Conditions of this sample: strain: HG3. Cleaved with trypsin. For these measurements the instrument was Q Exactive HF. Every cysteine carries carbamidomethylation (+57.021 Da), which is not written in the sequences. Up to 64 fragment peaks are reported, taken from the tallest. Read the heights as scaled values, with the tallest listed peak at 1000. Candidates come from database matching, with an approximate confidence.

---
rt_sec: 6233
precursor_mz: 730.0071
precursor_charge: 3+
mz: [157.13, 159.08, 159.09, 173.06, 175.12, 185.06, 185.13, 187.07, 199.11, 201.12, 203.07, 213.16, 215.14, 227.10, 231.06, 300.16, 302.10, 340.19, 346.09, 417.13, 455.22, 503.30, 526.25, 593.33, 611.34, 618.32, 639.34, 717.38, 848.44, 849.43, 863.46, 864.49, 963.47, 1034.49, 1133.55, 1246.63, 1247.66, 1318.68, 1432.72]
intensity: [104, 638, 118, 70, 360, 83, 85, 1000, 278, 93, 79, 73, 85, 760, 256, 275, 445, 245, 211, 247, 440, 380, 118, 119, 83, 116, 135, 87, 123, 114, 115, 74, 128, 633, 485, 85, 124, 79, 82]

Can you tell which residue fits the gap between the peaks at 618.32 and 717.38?
Gap of 99.06 observed, consistent with residue mass 99.07 for valine (V).

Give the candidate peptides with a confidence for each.
ADDDPELDALVADMVDKAER
Confidence in the match: 99%

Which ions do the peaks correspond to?
187.07 b2 | 227.10 internal PE | 159.08 a2 | 1034.49 y9 | 1133.55 y10 | 302.10 b3 | 455.22 internal DPEL | 503.30 y4 | 175.12 y1 | 199.11 internal PE-28 | 300.16 internal LDA | 231.06 internal DD | 417.13 b4 | 340.19 internal PEL | 346.09 internal DDD | 963.47 y8 | 848.44 y7 | 526.25 internal PELDA | 618.32 y5 | 157.13 internal AL-28 | 717.38 y6 | 1246.63 y11 | 185.13 internal AL | 1432.72 y13 | 203.07 internal DD-28 | 213.16 internal LV

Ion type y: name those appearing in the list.
y1, y4, y5, y6, y7, y8, y9, y10, y11 and y13.

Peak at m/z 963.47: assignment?
The signal at m/z 963.47 is annotated y8: the last 8 residues (DMVDKAER), charge 1+.

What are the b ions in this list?
b2, b3 and b4.

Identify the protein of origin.
Transcriptional regulator (MLI01_02730, A0A4Y4B0Z3, Microbacterium maritypicum), residues 116 to 135.